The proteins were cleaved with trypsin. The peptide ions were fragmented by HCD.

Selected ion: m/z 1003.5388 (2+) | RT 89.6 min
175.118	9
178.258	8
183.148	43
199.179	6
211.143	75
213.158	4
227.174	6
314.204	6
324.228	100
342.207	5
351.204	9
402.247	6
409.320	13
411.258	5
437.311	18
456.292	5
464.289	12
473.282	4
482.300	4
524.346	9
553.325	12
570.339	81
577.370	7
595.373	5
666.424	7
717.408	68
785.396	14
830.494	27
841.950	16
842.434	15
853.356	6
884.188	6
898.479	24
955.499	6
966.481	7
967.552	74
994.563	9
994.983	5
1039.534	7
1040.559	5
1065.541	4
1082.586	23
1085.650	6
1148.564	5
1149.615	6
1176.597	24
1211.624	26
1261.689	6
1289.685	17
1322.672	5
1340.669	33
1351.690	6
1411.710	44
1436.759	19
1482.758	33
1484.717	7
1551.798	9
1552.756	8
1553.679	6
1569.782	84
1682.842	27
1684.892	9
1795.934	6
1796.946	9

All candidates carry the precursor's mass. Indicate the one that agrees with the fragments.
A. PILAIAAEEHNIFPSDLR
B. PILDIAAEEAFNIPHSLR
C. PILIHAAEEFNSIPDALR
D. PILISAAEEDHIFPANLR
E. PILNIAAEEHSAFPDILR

Option D.

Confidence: 0.99
Annotated peaks: 175.118: y1, 183.148: a2, 211.143: b2, 324.228: b3, 402.247: y3, 409.320: a4, 437.311: b4, 473.282: y4, 524.346: b5, 570.339: y5, 577.370: b6-H2O, 595.373: b6, 666.424: b7, 717.408: y6, 785.396: y14 2+, 830.494: y7, 841.950: y15 2+, 898.479: y16 2+, 967.552: y8, 1039.534: b10, 1065.541: y9-NH3, 1082.586: y9, 1176.597: b11, 1211.624: y10, 1261.689: a12, 1289.685: b12, 1322.672: y11-H2O, 1340.669: y11, 1411.710: y12, 1436.759: b13, 1482.758: y13, 1552.756: y14-NH3, 1569.782: y14, 1682.842: y15, 1795.934: y16, 1796.946: y16 isotope